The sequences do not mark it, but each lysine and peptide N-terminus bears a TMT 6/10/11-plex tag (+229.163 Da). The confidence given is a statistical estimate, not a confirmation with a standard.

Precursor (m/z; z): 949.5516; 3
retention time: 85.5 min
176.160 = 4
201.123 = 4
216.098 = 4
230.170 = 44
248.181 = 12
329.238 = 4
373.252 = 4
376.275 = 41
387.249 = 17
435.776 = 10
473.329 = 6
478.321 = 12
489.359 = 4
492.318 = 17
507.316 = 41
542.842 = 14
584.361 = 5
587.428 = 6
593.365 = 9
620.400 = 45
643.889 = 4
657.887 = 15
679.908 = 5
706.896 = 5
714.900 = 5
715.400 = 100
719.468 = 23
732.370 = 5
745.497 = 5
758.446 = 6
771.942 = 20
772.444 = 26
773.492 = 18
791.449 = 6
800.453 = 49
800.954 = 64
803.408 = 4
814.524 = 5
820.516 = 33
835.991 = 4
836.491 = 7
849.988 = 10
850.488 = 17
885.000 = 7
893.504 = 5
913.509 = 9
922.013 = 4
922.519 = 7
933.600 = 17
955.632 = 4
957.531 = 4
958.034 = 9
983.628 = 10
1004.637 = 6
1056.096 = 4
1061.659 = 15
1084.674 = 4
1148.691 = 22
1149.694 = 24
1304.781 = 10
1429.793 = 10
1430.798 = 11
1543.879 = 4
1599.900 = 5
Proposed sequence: KGEPITTEDLGVSGALTVLMK
Confidence in the match: firm
Alternative assignments: none
Modifications: only the fixed ones; Formula: C118[13C]12H223N26[15N]3O38S; Theoretical neutral mass: 2845.6443 Da; Mass error: -4.0 ppm; Explained intensity: 88%; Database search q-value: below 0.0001; Protein's organism: Equus caballus; Measured neutral mass: 2845.633 Da; Residues whose order the peaks leave open: G2-E3
Fragment assignments:
mz,ion
201.123,TV internal
216.098,SGA internal
230.170,cleaved tag
376.275,y1
387.249,b3++
435.776,b4++
492.318,b5++
507.316,y2
542.842,b6++
584.361,b7-H2O++
587.428,b1
593.365,b7++
620.400,y3
643.889,y11-H2O++
657.887,b8++
715.400,b9++
719.468,y4
745.497,a3
771.942,b10++
772.444,b10++ M+1
773.492,b3
791.449,b11-H2O++
800.453,b11++
800.954,b11++ M+1
820.516,y5
849.988,b12++
850.488,b12++ M+1
893.504,b13++
913.509,b14-NH3++
922.013,b14++
922.519,b14++ M+1
933.600,y6
955.632,a5
957.531,b15++
958.034,b15++ M+1
983.628,b5
1004.637,y7
1061.659,y8
1084.674,b6
1148.691,y9
1149.694,y9 M+1
1304.781,y11
1429.793,b9
1430.798,b9 M+1
1599.900,b11

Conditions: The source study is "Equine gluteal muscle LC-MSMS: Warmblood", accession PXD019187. Source species: Equus caballus. The study asks which molecular changes drive myofibrillar myopathy (MFM) in Warmblood horses. Gluteus medius biopsies from 5 MFM and 4 control Warmblood horses were profiled by TMT10 quantitative proteomics alongside a separate mRNA-seq dataset. Enzyme: trypsin. The instrument used was Q Exactive HF.